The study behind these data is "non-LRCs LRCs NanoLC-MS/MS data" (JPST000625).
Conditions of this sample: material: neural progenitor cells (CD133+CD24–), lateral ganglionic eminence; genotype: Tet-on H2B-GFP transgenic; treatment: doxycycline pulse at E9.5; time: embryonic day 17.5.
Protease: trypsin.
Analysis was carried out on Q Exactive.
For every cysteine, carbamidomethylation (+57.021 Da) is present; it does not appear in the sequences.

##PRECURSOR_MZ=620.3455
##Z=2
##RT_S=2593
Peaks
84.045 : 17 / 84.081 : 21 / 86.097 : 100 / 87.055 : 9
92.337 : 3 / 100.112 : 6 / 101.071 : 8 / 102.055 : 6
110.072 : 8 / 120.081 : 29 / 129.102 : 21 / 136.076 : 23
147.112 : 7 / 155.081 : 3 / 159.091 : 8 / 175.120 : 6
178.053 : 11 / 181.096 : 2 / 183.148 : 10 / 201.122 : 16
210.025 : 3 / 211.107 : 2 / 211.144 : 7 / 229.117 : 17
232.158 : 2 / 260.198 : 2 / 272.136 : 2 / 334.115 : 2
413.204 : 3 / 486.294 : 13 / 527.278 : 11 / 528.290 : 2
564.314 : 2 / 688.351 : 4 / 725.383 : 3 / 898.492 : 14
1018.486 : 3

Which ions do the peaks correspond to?
imm(E-H2O) = 84.045, imm(K-NH3) = 84.081, imm(L/I) = 86.097, a(1) = 102.055, y(1)-H2O = 129.102, y(1) = 147.112, int(IP-CO) = 183.148, a(2) = 201.122, b(2)-H2O = 211.107, int(IP) = 211.144, b(2) = 229.117, y(2) = 260.198, int(PISD) = 413.204, y(4) = 486.294, y(6) = 688.351, y(8) = 898.492

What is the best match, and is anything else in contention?
1. EVIPISDPELK | 99%

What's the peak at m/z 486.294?
The ion at m/z 486.294 is y(4), corresponding to the last 4 residues (PELK), charge 1+.

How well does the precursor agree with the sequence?
The theoretical m/z is 620.3452, which gives an error of +0.5 ppm.

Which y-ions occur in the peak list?
y1, y2, y4, y6 and y8.